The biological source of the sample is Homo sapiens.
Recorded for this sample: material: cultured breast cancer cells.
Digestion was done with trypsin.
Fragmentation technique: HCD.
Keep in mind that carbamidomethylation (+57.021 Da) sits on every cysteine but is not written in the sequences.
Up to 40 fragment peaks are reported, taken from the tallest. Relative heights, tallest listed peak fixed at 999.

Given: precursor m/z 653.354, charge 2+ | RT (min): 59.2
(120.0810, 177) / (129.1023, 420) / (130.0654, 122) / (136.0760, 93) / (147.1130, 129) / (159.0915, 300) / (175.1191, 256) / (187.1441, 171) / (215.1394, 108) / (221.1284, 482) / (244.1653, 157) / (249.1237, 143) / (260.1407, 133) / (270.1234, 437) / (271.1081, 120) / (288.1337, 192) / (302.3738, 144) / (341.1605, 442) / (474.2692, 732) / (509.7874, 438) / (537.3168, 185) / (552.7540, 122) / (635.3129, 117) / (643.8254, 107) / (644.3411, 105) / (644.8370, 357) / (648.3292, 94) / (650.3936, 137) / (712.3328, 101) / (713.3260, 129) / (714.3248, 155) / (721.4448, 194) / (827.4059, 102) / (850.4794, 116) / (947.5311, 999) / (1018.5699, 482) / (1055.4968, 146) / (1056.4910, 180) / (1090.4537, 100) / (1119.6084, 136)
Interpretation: WTAPEAIAYRK
ID confidence: 99%
Next best: -
Modified residues: none
Elemental formula: C61H92N16O16
Calculated monoisotopic mass: 1304.6877 Da
Bond coverage: 7 of 10
Residues whose order the peaks leave open: E5-A6, A8-R10
Fragment ions:
147.1130 → y1
537.3168 → y4
650.3936 → y5
850.4794 → y7
947.5311 → y8
474.2692 → y8++
1018.5699 → y9
509.7874 → y9++
1119.6084 → y10
288.1337 → b2
129.1023 → y1-H2O
270.1234 → b2-H2O
341.1605 → b3-H2O
260.1407 → a2
644.3411 → prec-H2O++
644.8370 → prec-NH3++
136.0760 → imm(Y)
159.0915 → imm(W)